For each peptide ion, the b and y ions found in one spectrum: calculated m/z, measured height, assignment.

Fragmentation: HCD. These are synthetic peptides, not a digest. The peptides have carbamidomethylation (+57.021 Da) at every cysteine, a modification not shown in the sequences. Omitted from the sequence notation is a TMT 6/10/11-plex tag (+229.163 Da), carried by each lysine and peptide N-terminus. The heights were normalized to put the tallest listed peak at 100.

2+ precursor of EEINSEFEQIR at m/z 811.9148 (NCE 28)
m/z=175.119 intensity=100 annotation=y1
m/z=488.255 intensity=85 annotation=b2
m/z=359.213 intensity=73 annotation=b1
m/z=416.262 intensity=59 annotation=y3
m/z=931.457 intensity=53 annotation=b6
m/z=601.339 intensity=43 annotation=b3
m/z=692.373 intensity=42 annotation=y5
m/z=715.382 intensity=36 annotation=b4
m/z=288.203 intensity=22 annotation=y2
m/z=802.414 intensity=22 annotation=b5
m/z=1022.490 intensity=20 annotation=y8
m/z=1135.574 intensity=14 annotation=y9
m/z=1207.568 intensity=13 annotation=b8
m/z=1264.617 intensity=11 annotation=y10
m/z=1335.627 intensity=10 annotation=b9
m/z=1078.525 intensity=8 annotation=b7
m/z=908.447 intensity=7 annotation=y7

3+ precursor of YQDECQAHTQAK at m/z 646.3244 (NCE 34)
m/z=676.419 intensity=100 annotation=y4
m/z=575.371 intensity=57 annotation=y3
m/z=1124.488 intensity=56 annotation=b7
m/z=447.313 intensity=51 annotation=y2
m/z=636.319 intensity=36 annotation=b3
m/z=765.362 intensity=33 annotation=b4
m/z=407.243 intensity=30 annotation=y5(2+)
m/z=376.276 intensity=26 annotation=y1
m/z=1053.451 intensity=24 annotation=b6
m/z=813.478 intensity=23 annotation=y5
m/z=631.277 intensity=17 annotation=b8(2+)
m/z=681.801 intensity=16 annotation=b9(2+)
m/z=884.515 intensity=14 annotation=y6
m/z=393.234 intensity=13 annotation=b1
m/z=745.830 intensity=10 annotation=b10(2+)
m/z=521.292 intensity=9 annotation=b2

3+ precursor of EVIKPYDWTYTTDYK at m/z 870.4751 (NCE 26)
m/z=652.387 intensity=100 annotation=b7(2+)
m/z=1036.043 intensity=32 annotation=b13(2+)
m/z=539.339 intensity=31 annotation=y2
m/z=1306.652 intensity=24 annotation=y8
m/z=795.950 intensity=20 annotation=b9(2+)
m/z=464.815 intensity=19 annotation=b4(2+)
m/z=856.461 intensity=16 annotation=y5
m/z=877.482 intensity=16 annotation=b10(2+)
m/z=745.426 intensity=13 annotation=b8(2+)
m/z=928.006 intensity=12 annotation=b11(2+)
m/z=755.414 intensity=10 annotation=y4
m/z=1019.525 intensity=10 annotation=y6
m/z=376.276 intensity=7 annotation=y1
m/z=1126.106 intensity=7 annotation=y14(2+)
m/z=654.366 intensity=6 annotation=y3
m/z=1120.572 intensity=6 annotation=y7
m/z=359.213 intensity=5 annotation=b1
m/z=594.873 intensity=5 annotation=b6(2+)
m/z=1020.030 intensity=5 annotation=y12(2+)
m/z=458.281 intensity=4 annotation=b2
m/z=571.365 intensity=4 annotation=b3
m/z=1076.572 intensity=4 annotation=y13(2+)
m/z=1421.679 intensity=3 annotation=y9
m/z=1117.575 intensity=2 annotation=b14(2+)
m/z=1303.766 intensity=1 annotation=b7

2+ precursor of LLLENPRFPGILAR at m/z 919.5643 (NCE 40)
m/z=343.254 intensity=100 annotation=b1
m/z=175.119 intensity=85 annotation=y1
m/z=456.338 intensity=73 annotation=b2
m/z=812.508 intensity=48 annotation=b5
m/z=698.465 intensity=46 annotation=b4
m/z=569.422 intensity=44 annotation=b3
m/z=626.398 intensity=31 annotation=y6
m/z=773.467 intensity=19 annotation=y7
m/z=1366.804 intensity=11 annotation=b10
m/z=1664.010 intensity=11 annotation=b13
m/z=570.835 intensity=10 annotation=y10(2+)
m/z=533.335 intensity=9 annotation=b7(2+)
m/z=1026.621 intensity=9 annotation=y9
m/z=832.508 intensity=8 annotation=b13(2+)
m/z=1479.889 intensity=8 annotation=b11
m/z=246.156 intensity=7 annotation=y2
m/z=387.237 intensity=7 annotation=y7(2+)
m/z=796.990 intensity=7 annotation=b12(2+)
m/z=513.814 intensity=6 annotation=y9(2+)
m/z=1065.662 intensity=6 annotation=b7
m/z=529.346 intensity=5 annotation=y5
m/z=683.906 intensity=5 annotation=b10(2+)
m/z=740.448 intensity=5 annotation=b11(2+)
m/z=1140.664 intensity=5 annotation=y10
m/z=1592.973 intensity=5 annotation=b12
m/z=359.240 intensity=4 annotation=y3

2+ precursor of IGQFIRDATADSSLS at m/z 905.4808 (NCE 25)
m/z=709.385 intensity=100 annotation=b11(2+)
m/z=852.960 intensity=56 annotation=b14(2+)
m/z=796.418 intensity=25 annotation=b13(2+)
m/z=530.311 intensity=18 annotation=b7(2+)
m/z=343.254 intensity=13 annotation=b1
m/z=752.901 intensity=8 annotation=b12(2+)
m/z=651.872 intensity=5 annotation=b10(2+)
m/z=1059.615 intensity=5 annotation=b7
m/z=528.334 intensity=4 annotation=b3
m/z=751.347 intensity=4 annotation=y8
m/z=400.276 intensity=3 annotation=b2
m/z=616.353 intensity=3 annotation=b9(2+)
m/z=788.487 intensity=3 annotation=b5
m/z=219.134 intensity=2 annotation=y2
m/z=675.403 intensity=2 annotation=b4
m/z=1130.652 intensity=2 annotation=b8
m/z=1467.707 intensity=2 annotation=y14
m/z=508.225 intensity=1 annotation=y5
m/z=565.830 intensity=1 annotation=b8(2+)
m/z=579.262 intensity=1 annotation=y6
m/z=944.588 intensity=1 annotation=b6
m/z=1022.475 intensity=1 annotation=y10
m/z=1231.700 intensity=1 annotation=b9
m/z=1282.627 intensity=1 annotation=y12

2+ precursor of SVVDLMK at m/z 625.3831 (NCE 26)
m/z=630.366 intensity=100 annotation=b4
m/z=620.400 intensity=95 annotation=y3
m/z=376.276 intensity=67 annotation=y1
m/z=416.271 intensity=66 annotation=b2
m/z=317.202 intensity=58 annotation=b1
m/z=515.339 intensity=54 annotation=b3
m/z=507.316 intensity=40 annotation=y2
m/z=834.496 intensity=22 annotation=y5
m/z=735.427 intensity=21 annotation=y4
m/z=743.450 intensity=14 annotation=b5
m/z=933.564 intensity=12 annotation=y6
m/z=874.491 intensity=11 annotation=b6

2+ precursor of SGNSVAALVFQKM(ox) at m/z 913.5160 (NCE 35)
m/z=816.441 intensity=100 annotation=b7
m/z=929.525 intensity=99 annotation=b8
m/z=1028.594 intensity=86 annotation=b9
m/z=830.993 intensity=74 annotation=b12(2+)
m/z=745.404 intensity=69 annotation=b6
m/z=674.367 intensity=63 annotation=b5
m/z=575.299 intensity=55 annotation=b4
m/z=1175.662 intensity=34 annotation=b10
m/z=488.267 intensity=29 annotation=b3
m/z=1303.721 intensity=26 annotation=b11
m/z=317.202 intensity=24 annotation=b1
m/z=798.438 intensity=20 annotation=y4
m/z=374.224 intensity=13 annotation=b2
m/z=523.311 intensity=13 annotation=y2
m/z=897.507 intensity=12 annotation=y5
m/z=651.370 intensity=10 annotation=y3
m/z=1152.665 intensity=9 annotation=y8
m/z=1010.591 intensity=8 annotation=y6
m/z=1081.628 intensity=8 annotation=y7
m/z=1251.733 intensity=3 annotation=y9
m/z=1338.765 intensity=3 annotation=y10
m/z=1509.830 intensity=1 annotation=y12

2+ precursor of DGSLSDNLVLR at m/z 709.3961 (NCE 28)
m/z=614.398 intensity=100 annotation=y5
m/z=804.394 intensity=82 annotation=b6
m/z=175.119 intensity=43 annotation=y1
m/z=345.197 intensity=32 annotation=b1
m/z=1073.595 intensity=19 annotation=y10
m/z=1130.589 intensity=15 annotation=b9
m/z=1243.673 intensity=15 annotation=b10
m/z=918.437 intensity=13 annotation=b7
m/z=1031.521 intensity=11 annotation=b8
m/z=602.335 intensity=10 annotation=b4
m/z=489.251 intensity=8 annotation=b3
m/z=816.457 intensity=7 annotation=y7
m/z=288.203 intensity=5 annotation=y2
m/z=402.219 intensity=5 annotation=b2
m/z=387.271 intensity=4 annotation=y3
m/z=929.541 intensity=4 annotation=y8
m/z=500.355 intensity=3 annotation=y4
m/z=729.425 intensity=3 annotation=y6
m/z=1016.573 intensity=3 annotation=y9

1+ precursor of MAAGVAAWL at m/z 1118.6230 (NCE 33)
m/z=730.412 intensity=100 annotation=b6
m/z=801.449 intensity=92 annotation=b7
m/z=659.375 intensity=86 annotation=b5
m/z=560.306 intensity=70 annotation=b4
m/z=432.248 intensity=36 annotation=b2
m/z=503.285 intensity=36 annotation=b3
m/z=361.211 intensity=30 annotation=b1
m/z=987.528 intensity=18 annotation=b8
m/z=318.181 intensity=3 annotation=y2
m/z=559.324 intensity=2 annotation=y5

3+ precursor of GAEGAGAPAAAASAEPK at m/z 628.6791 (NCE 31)
m/z=473.328 intensity=100 annotation=y2
m/z=743.389 intensity=70 annotation=b7
m/z=760.440 intensity=21 annotation=y5
m/z=602.371 intensity=20 annotation=y3
m/z=673.408 intensity=16 annotation=y4
m/z=672.351 intensity=9 annotation=b6
m/z=376.276 intensity=8 annotation=y1
m/z=831.477 intensity=8 annotation=y6
m/z=982.516 intensity=6 annotation=b10
m/z=911.478 intensity=5 annotation=b9
m/z=902.514 intensity=4 annotation=y7
m/z=1053.553 intensity=4 annotation=b11
m/z=237.168 intensity=3 annotation=y2(2+)
m/z=615.330 intensity=3 annotation=b5
m/z=487.271 intensity=2 annotation=b3
m/z=571.324 intensity=2 annotation=y10(2+)
m/z=1124.590 intensity=2 annotation=b12
m/z=973.552 intensity=1 annotation=y8

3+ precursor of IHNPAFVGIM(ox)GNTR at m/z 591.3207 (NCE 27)
m/z=381.727 intensity=100 annotation=b5(2+)
m/z=297.682 intensity=48 annotation=b3(2+)
m/z=455.261 intensity=46 annotation=b6(2+)
m/z=346.208 intensity=30 annotation=b4(2+)
m/z=764.372 intensity=24 annotation=y7
m/z=594.356 intensity=17 annotation=b3
m/z=533.306 intensity=11 annotation=b8(2+)
m/z=1010.509 intensity=11 annotation=y9
m/z=863.440 intensity=10 annotation=y8
m/z=594.266 intensity=9 annotation=y5
m/z=447.231 intensity=8 annotation=y4
m/z=480.313 intensity=7 annotation=b2
m/z=504.795 intensity=7 annotation=b7(2+)
m/z=432.224 intensity=6 annotation=y8(2+)
m/z=589.803 intensity=5 annotation=y11(2+)
m/z=707.350 intensity=4 annotation=y6
m/z=762.446 intensity=4 annotation=b5
m/z=354.179 intensity=3 annotation=y6(2+)
m/z=909.514 intensity=3 annotation=b6
m/z=240.660 intensity=2 annotation=b2(2+)
m/z=297.637 intensity=2 annotation=y5(2+)
m/z=382.690 intensity=2 annotation=y7(2+)
m/z=505.758 intensity=2 annotation=y9(2+)
m/z=175.119 intensity=1 annotation=y1
m/z=343.254 intensity=1 annotation=b1
m/z=1008.583 intensity=1 annotation=b7
m/z=1178.599 intensity=1 annotation=y11